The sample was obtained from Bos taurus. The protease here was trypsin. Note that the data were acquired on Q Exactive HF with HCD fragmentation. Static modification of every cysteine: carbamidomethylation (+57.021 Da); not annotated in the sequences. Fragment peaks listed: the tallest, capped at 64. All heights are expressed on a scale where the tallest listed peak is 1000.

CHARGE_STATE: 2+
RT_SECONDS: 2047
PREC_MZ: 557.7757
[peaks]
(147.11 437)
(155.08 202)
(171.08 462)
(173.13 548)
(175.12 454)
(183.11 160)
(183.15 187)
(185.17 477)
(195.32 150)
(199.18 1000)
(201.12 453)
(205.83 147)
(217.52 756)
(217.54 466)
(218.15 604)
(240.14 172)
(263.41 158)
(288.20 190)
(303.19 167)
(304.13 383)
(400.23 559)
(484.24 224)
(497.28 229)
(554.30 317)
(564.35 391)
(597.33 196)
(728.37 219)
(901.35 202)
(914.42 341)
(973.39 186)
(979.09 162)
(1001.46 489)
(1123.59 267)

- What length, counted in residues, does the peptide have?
  Length: 10 residues.

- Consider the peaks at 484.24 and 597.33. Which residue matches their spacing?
  Observed difference: 113.09. Matching residue: leucine or isoleucine (L/I). Residue mass: 113.08.

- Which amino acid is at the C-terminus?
  Lysine, K.

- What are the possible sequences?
  * LSGEMLSYSK	99%

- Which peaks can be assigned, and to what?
  147.11 [y1] | 484.24 [y4] | 597.33 [y5] | 728.37 [y6] | 914.42 [y8] | 1001.46 [y9] | 201.12 [b2] | 183.11 [b2-H2O] | 240.14 [b3-H2O] | 173.13 [a2]

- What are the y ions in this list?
  y1, y4, y5, y6, y8 and y9.

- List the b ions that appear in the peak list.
  b2.

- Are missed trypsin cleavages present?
  No missed cleavages.

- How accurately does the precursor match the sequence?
  The mass error is -0.7 ppm, as the calculated m/z is 557.7761.